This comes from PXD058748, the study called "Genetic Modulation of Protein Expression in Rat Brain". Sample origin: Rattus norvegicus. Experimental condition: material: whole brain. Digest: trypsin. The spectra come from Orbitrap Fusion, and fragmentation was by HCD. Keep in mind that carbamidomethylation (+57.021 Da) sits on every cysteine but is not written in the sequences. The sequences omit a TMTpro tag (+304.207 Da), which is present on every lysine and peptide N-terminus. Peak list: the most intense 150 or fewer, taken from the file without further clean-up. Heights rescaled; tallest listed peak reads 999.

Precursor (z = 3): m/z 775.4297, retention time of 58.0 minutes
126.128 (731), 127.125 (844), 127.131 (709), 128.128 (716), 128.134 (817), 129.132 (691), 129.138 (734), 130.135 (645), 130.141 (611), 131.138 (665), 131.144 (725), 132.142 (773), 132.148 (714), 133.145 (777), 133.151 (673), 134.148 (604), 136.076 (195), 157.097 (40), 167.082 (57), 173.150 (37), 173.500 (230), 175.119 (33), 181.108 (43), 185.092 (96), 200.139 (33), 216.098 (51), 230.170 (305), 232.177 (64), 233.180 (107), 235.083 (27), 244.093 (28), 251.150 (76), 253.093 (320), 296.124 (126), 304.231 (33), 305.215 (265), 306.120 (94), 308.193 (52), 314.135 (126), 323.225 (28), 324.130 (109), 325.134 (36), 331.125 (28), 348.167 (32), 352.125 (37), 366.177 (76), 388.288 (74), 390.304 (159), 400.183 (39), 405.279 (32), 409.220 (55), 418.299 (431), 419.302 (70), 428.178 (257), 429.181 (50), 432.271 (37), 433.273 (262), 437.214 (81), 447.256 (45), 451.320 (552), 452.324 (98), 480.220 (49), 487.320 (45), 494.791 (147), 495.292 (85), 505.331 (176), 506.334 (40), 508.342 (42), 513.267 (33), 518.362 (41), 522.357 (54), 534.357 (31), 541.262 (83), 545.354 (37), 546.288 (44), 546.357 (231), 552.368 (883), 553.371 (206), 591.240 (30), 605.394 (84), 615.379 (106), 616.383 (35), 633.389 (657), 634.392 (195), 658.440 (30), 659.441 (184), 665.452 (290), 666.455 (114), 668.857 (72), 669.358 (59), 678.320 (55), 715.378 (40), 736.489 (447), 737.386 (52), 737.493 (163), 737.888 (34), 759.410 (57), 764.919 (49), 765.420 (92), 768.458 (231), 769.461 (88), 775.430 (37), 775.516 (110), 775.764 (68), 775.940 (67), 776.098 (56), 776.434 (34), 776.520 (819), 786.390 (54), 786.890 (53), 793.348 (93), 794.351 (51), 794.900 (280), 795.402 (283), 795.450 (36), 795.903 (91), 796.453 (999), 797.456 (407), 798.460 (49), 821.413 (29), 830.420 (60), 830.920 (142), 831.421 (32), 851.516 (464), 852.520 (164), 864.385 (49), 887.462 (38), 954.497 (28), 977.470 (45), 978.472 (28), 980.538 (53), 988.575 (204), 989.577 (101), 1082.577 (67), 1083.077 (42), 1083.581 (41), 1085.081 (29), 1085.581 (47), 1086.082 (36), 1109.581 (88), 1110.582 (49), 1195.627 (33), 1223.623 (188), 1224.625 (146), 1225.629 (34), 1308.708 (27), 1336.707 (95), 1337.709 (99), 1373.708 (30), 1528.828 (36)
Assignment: LSQYPSENLHDAITK
Posterior probability: 0.99
Also possible: none in contention
Theoretical neutral mass: 2323.2669 Da
Cleavages seen: 13 of 14
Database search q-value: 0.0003
Observed mass: 2323.267 Da
Order not shown by the fragments: P5-S6
Matched peaks: 126.128 [reporter ion], 127.125 [reporter ion], 127.131 [reporter ion], 128.128 [reporter ion], 128.134 [reporter ion], 129.132 [reporter ion], 129.138 [reporter ion], 130.135 [reporter ion], 130.141 [reporter ion], 131.138 [reporter ion], 131.144 [reporter ion], 132.142 [reporter ion], 132.148 [reporter ion], 133.145 [reporter ion], 133.151 [reporter ion], 134.148 [reporter ion], 136.076 [imm. Y], 157.097 [PS-CO internal], 167.082 [PS-H2O internal], 185.092 [PS internal], 216.098 [SQ internal], 244.093 [EN internal], 251.150 [LH internal], 253.093 [HD internal], 296.124 [PSE-H2O internal], 305.215 [intact tag], 314.135 [PSE internal], 324.130 [HDA internal], 325.134 [HDA internal isotope], 331.125 [SEN internal], 366.177 [LHD internal], 390.304 [a1], 418.299 [b1], 419.302 [b1 isotope], 428.178 [PSEN internal], 429.181 [PSEN internal isotope], 437.214 [LHDA internal], 451.320 [y1], 452.324 [y1 isotope], 480.220 [NLHD internal], 487.320 [b2-H2O], 494.791 [y6²⁺], 495.292 [y6²⁺ isotope], 505.331 [b2], 506.334 [b2 isotope], 534.357 [y2-H2O], 541.262 [PSENL internal], 552.368 [y2], 553.371 [y2 isotope], 605.394 [a3], 615.379 [b3-H2O], 616.383 [b3-H2O isotope], 633.389 [b3], 634.392 [b3 isotope], 665.452 [y3], 666.455 [y3 isotope], 678.320 [PSENLH internal], 736.489 [y4], 737.386 [b10²⁺], 737.493 [y4 isotope], 737.888 [b10²⁺ isotope], 764.919 [y11²⁺], 768.458 [a4], 769.461 [a4 isotope], 775.430 [precursor³⁺], 775.764 [precursor³⁺ isotope], 776.098 [precursor³⁺ 2nd isotope], 776.434 [precursor³⁺ 3rd isotope], 786.390 [b11-NH3²⁺], 786.890 [b11-NH3²⁺ isotope], 794.900 [b11²⁺], 795.402 [b11²⁺ isotope], 795.903 [b11²⁺ 2nd isotope], 796.453 [b4], 797.456 [b4 isotope], 798.460 [b4 2nd isotope], 821.413 [b12-H2O²⁺], 830.420 [b12²⁺], 851.516 [y5], 852.520 [y5 isotope], 980.538 [b6], 988.575 [y6], 989.577 [y6 isotope], 1109.581 [b7], 1110.582 [b7 isotope], 1195.627 [a8], 1223.623 [b8], 1224.625 [b8 isotope], 1225.629 [b8 2nd isotope], 1308.708 [a9], 1336.707 [b9], 1337.709 [b9 isotope], 1528.828 [y11]